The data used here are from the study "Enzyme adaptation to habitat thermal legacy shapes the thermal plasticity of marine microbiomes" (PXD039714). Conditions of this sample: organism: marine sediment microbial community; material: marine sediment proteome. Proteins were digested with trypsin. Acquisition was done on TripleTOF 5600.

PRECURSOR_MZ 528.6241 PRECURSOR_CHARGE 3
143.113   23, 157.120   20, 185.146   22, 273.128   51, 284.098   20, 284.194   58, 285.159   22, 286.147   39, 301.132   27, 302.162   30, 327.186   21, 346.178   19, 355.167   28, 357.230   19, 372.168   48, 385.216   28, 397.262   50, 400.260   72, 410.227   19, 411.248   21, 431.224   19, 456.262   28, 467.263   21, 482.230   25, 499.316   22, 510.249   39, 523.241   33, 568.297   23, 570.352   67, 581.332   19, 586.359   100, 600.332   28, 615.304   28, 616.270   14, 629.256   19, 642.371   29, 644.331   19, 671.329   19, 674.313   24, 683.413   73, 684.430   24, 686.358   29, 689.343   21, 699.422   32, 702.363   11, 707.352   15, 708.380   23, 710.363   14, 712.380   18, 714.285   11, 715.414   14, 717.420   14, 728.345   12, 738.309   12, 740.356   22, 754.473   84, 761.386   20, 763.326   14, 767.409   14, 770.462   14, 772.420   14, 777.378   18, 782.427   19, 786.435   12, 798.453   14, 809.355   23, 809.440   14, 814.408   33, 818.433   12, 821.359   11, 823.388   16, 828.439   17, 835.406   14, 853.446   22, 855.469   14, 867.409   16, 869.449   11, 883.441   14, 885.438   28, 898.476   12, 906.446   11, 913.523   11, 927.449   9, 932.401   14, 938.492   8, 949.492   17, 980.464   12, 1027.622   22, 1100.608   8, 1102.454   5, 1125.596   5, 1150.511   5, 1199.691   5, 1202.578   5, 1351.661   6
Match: GLDVVDSGAAISVPVGK - very likely, 90%
Chemical formula: C69H118N18O24
Theoretical neutral mass: 1582.8566 Da
Error: -3.9 ppm
Explained intensity: 18%
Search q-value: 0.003
Precursor neutral mass: 1582.850 Da
Ions assigned:
400.260,y4
499.316,y5
586.359,y6
770.462,y8
1100.608,y12
1199.691,y13
600.332,y13^2
286.147,b3
385.216,b4
814.408,b9
885.438,b10
867.409,b10-18